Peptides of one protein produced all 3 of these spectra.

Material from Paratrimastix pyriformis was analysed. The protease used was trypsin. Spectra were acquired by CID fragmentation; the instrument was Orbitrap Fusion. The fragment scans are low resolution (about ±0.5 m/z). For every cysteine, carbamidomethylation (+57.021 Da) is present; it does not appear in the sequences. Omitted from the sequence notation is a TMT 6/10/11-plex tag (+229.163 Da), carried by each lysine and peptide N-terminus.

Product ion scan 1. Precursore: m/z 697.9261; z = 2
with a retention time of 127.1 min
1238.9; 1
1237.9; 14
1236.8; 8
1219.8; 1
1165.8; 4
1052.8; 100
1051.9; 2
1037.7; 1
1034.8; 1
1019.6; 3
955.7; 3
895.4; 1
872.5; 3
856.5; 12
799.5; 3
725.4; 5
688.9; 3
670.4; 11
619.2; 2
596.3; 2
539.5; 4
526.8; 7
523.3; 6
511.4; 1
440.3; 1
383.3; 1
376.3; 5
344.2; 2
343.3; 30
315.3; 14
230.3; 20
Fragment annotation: 376.3 (y1+ +K), 523.3 (y2+ +F), 670.4 (y3+ +F), 799.5 (y4+ +E), 856.5 (y5+ +G), 955.7 (y6+ +V), 1052.8 (y7+ +P), 526.8 (y7++), 343.3 (b1+ +L), 440.3 (b2+ +P), 539.5 (b3+ +V), 725.4 (b5+ +GE), 872.5 (b6+ +F), 1019.6 (b7+ +F), 315.3 (a1+), 511.4 (a3+), 688.9 (parent-H2O++)
ID: LPVGEFFK (confidence 0.99)

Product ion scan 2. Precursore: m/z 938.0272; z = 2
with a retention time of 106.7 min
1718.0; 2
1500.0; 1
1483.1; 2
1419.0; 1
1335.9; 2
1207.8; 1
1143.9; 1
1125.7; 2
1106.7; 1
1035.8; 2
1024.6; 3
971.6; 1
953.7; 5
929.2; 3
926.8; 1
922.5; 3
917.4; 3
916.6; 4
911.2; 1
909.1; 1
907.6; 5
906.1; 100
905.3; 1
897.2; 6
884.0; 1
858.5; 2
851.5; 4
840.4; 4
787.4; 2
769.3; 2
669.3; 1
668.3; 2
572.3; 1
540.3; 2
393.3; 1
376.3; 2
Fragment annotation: 376.3 (y1+ +K), 851.5 (y5+), 922.5 (y6+ +A), 668.3 (b3+ +YFQ), 840.4 (b5+ +TA), 953.7 (b6+ +L), 1024.6 (b7+ +A), 1125.7 (b8+ +T), 929.2 (parent-H2O++), 669.3 (b3+ M+1)
ID: YFQTALATNM(ox)IK (confidence 0.99)

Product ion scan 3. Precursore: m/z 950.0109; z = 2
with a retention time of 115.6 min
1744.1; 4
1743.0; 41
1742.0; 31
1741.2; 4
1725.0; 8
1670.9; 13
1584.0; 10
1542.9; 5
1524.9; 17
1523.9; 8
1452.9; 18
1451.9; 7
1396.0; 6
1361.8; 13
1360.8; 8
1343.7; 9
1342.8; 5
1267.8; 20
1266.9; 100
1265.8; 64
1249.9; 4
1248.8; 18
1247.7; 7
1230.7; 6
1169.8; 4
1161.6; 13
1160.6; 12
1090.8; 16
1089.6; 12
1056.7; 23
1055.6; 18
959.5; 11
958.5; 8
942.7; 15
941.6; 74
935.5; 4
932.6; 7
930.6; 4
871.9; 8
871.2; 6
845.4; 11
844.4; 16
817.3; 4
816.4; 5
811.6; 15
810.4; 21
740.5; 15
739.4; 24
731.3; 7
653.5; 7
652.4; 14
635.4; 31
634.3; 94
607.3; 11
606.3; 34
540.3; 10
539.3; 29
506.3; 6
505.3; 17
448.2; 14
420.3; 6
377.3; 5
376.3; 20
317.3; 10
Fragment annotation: 376.3 (y1+ +K), 539.3 (y2+ +Y), 652.4 (y3+ +L), 739.4 (y4+ +S), 810.4 (y5+ +A), 1055.6 (y7+ +NM), 1265.8 (y9+ +PI), 1451.9 (y11+ +GE), 317.3 (b1+ +S), 448.2 (b2+ +M), 505.3 (b3+ +G), 634.3 (b4+ +E), 731.3 (b5+ +P), 844.4 (b6+ +I), 958.5 (b7+ +N), 1089.6 (b8+ +M), 1160.6 (b9+ +A), 1360.8 (b11+ +SL), 1523.9 (b12+ +Y), 1230.7 (b10-NH3+), 1343.7 (b11-NH3+), 420.3 (a2+), 606.3 (a4+), 816.4 (a6+), 930.6 (a7+), 377.3 (y1+ M+1), 506.3 (b3+ M+1), 540.3 (y2+ M+1), 635.4 (b4+ M+1), 653.5 (y3+ M+1), 740.5 (y4+ M+1), 845.4 (b6+ M+1)
ID: SMGEPINMASLYK (confidence 0.99)

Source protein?
Membrane carrier 4 (PAPYR_9238, M4QWA2).

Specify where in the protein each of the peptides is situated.
YFQTALATNMIK (77-88), SMGEPINMASLYK (132-144), LPVGEFFK (211-218).

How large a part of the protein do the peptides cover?
33 of 268 residues, which is 12%.